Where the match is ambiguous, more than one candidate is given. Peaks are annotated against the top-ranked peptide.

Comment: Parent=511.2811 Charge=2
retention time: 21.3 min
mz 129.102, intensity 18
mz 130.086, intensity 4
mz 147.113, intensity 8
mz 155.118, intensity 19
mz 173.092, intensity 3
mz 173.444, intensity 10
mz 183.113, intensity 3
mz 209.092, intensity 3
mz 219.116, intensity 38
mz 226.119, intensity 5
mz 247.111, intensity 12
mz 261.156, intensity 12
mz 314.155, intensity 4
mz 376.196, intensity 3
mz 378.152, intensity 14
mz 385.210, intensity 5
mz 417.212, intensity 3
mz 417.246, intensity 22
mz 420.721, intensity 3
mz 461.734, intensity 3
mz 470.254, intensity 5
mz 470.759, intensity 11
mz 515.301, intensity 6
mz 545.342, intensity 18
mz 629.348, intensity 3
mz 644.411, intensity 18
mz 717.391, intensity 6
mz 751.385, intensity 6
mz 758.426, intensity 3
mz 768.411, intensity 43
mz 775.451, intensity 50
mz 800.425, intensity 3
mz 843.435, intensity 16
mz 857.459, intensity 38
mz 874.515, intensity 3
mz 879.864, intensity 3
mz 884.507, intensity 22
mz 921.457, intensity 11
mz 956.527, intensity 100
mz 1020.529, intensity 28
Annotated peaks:
y1: 147.113
y2: 261.156
y4: 417.246
y5: 545.342
y6: 644.411
y7: 775.451
y8: 874.515
b2: 247.111
b3: 378.152
y1-H2O: 129.102
y1-NH3: 130.086
y7-NH3: 758.426
b2-CH4SO: 183.113
b3-CH4SO: 314.155
a2: 219.116
Potential peptides:
  M[+15.9949]VMVKGVNK: 99%
Elemental formula: C43H80N12O12S2
Calculated mass: 1020.5460 Da
Error: +1.6 ppm
Bond coverage: 7 of 8
Observed mass: 1020.548 Da
Residues the ladder does not order: G6-V7

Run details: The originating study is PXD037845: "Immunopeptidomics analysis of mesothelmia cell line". This sample is of Homo sapiens origin. Note that the peptides were measured with no protease digestion. Instrument for these spectra: Orbitrap Fusion.